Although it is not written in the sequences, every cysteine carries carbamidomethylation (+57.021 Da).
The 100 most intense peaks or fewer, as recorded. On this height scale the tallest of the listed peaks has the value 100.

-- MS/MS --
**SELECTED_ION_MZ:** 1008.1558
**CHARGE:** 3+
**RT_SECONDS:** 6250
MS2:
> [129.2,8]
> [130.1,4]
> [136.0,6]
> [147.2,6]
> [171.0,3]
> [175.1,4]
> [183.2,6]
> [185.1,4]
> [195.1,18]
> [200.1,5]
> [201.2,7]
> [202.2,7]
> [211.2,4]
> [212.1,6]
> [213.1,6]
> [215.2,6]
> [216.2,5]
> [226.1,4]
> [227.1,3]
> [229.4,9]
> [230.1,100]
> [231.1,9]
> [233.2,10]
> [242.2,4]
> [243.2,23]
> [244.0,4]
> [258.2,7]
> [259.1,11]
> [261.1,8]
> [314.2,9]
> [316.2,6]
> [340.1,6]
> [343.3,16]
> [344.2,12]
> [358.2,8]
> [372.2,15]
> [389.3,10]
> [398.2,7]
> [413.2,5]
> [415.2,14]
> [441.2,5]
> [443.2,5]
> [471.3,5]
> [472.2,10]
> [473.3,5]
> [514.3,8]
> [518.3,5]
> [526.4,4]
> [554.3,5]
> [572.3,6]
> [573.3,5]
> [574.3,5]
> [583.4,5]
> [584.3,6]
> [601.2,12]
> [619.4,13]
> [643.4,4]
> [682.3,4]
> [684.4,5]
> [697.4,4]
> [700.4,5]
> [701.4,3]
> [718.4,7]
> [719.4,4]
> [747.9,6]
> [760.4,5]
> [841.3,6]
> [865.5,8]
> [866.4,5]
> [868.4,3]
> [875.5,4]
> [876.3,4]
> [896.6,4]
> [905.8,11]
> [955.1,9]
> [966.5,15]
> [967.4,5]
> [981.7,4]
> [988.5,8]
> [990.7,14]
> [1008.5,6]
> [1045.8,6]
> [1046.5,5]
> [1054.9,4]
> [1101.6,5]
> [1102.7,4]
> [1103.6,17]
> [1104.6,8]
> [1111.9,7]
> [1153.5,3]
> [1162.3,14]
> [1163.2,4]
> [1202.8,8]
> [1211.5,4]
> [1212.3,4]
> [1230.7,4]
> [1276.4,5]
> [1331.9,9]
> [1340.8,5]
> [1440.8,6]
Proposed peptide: TQIEEVTNQAVEADYEVHTFVTELEK
How sure: 99%
Formula: C132H204N32O49
Matched intensity: 49%
Cleavages seen: 17 of 25
From protein: Alanine--tRNA ligase (alaS, A0QWQ4)
Protein positions: 626-651
Taxon: Mycolicibacterium smegmatis
Measured neutral mass: 3021.446 Da
Annotation: y(1) = 147.2; y(3) = 389.3; y(3)²⁺ = 195.1; y(4) = 518.3; y(5) = 619.4; y(6) = 718.4; y(7) = 865.5; y(8) = 966.5; y(9) = 1103.6; y(12)²⁺ = 747.9; y(15)²⁺ = 905.8; y(16)²⁺ = 955.1; y(17)²⁺ = 990.7; y(20)²⁺ = 1162.3; y(23)²⁺ = 1340.8; b(2) = 230.1; b(3) = 343.3; b(4) = 472.2; b(5) = 601.2; y(1)-H2O = 129.2; y(2)-H2O = 258.2; y(2)-NH3 = 259.1; y(3)-NH3 = 372.2; b(2)-H2O = 212.1; b(6)-H2O = 682.3; y(23)-H2O²⁺ or y(11) = 1331.9; imm(Y) = 136.0; y(6) M+1 = 719.4; y(7) M+1 = 866.4; y(8) M+1 = 967.4; y(9) M+1 = 1104.6

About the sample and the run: The sample was obtained from Mycolicibacterium smegmatis. Experimental condition: material: whole cells; medium: Middlebrook 7H9; time: mid-exponential phase (OD600 0.8); genotype: nagA deletion mutant. enzyme=trypsin. Instrument for these spectra: Orbitrap Fusion. MS2 resolution: low (0.5 m/z tolerance).